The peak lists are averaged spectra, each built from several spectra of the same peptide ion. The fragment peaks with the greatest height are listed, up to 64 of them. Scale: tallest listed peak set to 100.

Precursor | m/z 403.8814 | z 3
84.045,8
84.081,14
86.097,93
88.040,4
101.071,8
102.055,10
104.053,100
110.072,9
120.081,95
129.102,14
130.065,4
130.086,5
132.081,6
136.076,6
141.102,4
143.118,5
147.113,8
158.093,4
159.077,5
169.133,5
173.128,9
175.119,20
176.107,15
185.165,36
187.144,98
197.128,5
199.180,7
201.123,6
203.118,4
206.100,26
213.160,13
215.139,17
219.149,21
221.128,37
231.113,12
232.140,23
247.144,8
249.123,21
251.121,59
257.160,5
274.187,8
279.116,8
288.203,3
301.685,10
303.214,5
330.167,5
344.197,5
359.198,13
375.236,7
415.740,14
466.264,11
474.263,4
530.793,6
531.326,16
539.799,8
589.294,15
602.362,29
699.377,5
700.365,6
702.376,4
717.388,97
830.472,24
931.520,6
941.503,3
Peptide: MFTIN(+0.98)AEVRK
How sure: almost certain, 99%
Modified residues: deamidation on N5; Chemical formula: C53H88N14O16S; Intensity explained: 74%; Species: Escherichia coli; Residues whose order the peaks leave open: E7-V8
Peak labels:
- immonium E-H2O, 84.05
- immonium K-NH3, 84.08
- immonium L/I, 86.10
- immonium E, 102.06
- immonium M, 104.05
- immonium F, 120.08
- y1-H2O, 129.10
- y1-NH3, 130.09
- y1, 147.11
- TI-CO internal, 187.14
- TI-H2O internal, 197.13
- TI internal, 215.14
- FT-CO internal, 221.13
- FT-H2O internal, 231.11
- FT internal, 249.12
- a2, 251.12
- y4-H2O^2, 257.16
- b2, 279.12
- y5^2, 301.69
- y2, 303.21
- TIN(+0.98) internal, 330.17
- y6^2, 359.20
- y7^2, 415.74
- y8^2, 466.26
- y9-H2O^2, 530.79
- y4, 531.33
- y9^2, 539.80
- y5, 602.36
- y6-H2O, 699.38
- y6-NH3, 700.37
- y6, 717.39
- y7, 830.47
- y8, 931.52

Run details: Origin (species): Escherichia coli. MS/MS fragmentation: HCD.